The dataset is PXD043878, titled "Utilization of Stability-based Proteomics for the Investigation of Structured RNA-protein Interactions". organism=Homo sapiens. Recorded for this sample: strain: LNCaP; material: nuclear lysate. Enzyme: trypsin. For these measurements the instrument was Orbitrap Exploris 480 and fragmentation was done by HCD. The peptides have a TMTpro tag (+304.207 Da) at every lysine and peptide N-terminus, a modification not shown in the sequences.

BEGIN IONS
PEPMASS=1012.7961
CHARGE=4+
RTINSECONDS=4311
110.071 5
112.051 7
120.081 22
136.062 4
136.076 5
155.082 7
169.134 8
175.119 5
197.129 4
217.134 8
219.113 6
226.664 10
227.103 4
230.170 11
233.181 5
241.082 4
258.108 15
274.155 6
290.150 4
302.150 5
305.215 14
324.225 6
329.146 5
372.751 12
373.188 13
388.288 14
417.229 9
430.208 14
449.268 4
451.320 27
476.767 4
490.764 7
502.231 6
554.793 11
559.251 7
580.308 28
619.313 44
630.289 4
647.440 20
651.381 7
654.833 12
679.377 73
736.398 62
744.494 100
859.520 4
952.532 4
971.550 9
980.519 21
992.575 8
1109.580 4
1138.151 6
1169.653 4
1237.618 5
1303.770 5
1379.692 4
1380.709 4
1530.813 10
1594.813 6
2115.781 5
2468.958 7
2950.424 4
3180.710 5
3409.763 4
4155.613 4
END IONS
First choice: GSMVGPFQEAAFALPVSGM[+15.9949]DKPVFTDPPVK - 90%
Elemental formula: C167[13C]21H294N36[15N]6O51S2; Theoretical neutral mass: 4047.1671 Da; Mass error: -2.9 ppm; Share of listed intensity explained: 65%; Bonds covered: 12 of 29; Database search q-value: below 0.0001; From protein: Peptidyl-prolyl cis-trans isomerase NIMA-interacting 4 (PIN4, Q9Y237); Protein positions: 88-117
Fragment assignments: imm F at 120.081 | internal GP at 155.082 | internal PV-CO at 169.134 | internal PV at 197.129 | internal AF at 219.113 | internal QE at 258.108 | internal AAF at 290.150 | internal GPF at 302.150 | intact tag at 305.215 | y3(2+) at 324.225 | internal QEA at 329.146 | y4(2+) at 372.751 | internal PFQ at 373.188 | internal GPFQ at 430.208 | b2 at 449.268 | y1 at 451.320 | internal PFQE at 502.231 | b3 at 580.308 | y3 at 647.440 | a4 at 651.381 | b4 at 679.377 | b5 at 736.398 | y4 at 744.494 | y5 at 859.520 | b7 at 980.519 | y16(2+) at 1169.653 | b9 at 1237.618 | b11 at 1379.692